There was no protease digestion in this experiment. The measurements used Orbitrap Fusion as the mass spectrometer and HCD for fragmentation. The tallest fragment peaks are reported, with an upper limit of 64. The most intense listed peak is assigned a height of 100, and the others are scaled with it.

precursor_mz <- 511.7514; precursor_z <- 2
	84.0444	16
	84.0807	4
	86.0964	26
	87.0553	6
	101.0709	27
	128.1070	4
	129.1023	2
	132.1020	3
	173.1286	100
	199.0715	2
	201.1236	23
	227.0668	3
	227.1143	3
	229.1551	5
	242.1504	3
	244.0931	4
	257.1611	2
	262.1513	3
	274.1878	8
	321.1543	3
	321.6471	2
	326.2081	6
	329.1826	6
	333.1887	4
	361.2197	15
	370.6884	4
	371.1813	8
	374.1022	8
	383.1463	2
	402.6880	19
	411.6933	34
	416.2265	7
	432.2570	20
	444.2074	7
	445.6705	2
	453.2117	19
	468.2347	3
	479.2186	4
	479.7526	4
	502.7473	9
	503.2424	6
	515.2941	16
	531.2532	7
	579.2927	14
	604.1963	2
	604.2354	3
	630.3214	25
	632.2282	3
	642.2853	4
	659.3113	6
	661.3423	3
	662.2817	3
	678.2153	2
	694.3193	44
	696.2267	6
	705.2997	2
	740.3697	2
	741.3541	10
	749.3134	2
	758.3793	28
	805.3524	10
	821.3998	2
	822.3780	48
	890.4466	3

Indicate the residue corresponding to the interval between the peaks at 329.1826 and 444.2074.
They sit 115.0248 apart, and that matches aspartate (D) (residue mass 115.0269).

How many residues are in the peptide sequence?
Its length is 9 residues.

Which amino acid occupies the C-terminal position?
Valine, V.

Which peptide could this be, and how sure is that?
SLQDM[Oxidation]ASRV
Confidence: very high

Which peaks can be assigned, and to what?
mz,ion
173.1286,a2
822.3780,y7
694.3193,y6
411.6933,y7++
758.3793,y7-CH4SO
101.0709,immonium Q
86.0964,immonium L/I
630.3214,y6-CH4SO
201.1236,b2
432.2570,y4
453.2117,b8++
402.6880,y7-H2O++
84.0444,immonium Q-NH3
515.2941,y5-CH4SO
361.2197,y3
579.2927,y5
805.3524,y7-NH3
502.7473,parent-H2O++
274.1878,y2
444.2074,b4
329.1826,b3
503.2424,parent-NH3++
244.0931,QD internal
479.7526,parent-CH4SO++
242.1504,LQ internal
468.2347,y8++
662.2817,b6
749.3134,b7
257.1611,y2-NH3